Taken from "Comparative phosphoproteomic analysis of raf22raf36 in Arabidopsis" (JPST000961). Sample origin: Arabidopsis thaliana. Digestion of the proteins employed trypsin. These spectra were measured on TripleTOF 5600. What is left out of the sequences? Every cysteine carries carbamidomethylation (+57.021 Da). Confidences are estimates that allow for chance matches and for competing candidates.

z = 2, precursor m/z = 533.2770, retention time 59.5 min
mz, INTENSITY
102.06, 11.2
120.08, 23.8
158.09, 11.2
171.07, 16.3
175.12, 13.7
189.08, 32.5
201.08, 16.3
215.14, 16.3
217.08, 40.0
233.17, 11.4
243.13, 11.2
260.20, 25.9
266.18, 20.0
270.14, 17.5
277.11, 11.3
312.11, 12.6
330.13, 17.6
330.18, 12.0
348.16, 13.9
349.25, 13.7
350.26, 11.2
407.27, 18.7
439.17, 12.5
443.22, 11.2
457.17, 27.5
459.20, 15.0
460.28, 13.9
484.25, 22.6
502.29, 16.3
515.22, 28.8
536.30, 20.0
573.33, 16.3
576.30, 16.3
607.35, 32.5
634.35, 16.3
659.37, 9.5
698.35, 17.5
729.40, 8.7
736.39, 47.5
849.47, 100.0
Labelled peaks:
mz,ion
260.20,y2
407.27,y3
536.30,y4
607.35,y5
736.39,y6
849.47,y7
217.08,b2
189.08,a2
201.08,int EA
215.14,int EL-CO
243.13,int EL
330.13,int EAE
348.16,int AEF
120.08,Imm-F
Best candidate: SELEAEFIK
Est. probability: 0.99
Molecular formula: C48H76N10O17
Bond coverage: 6 of 8
Observed mass: 1064.539 Da
Order not shown by the fragments: S1-E2, I8-K9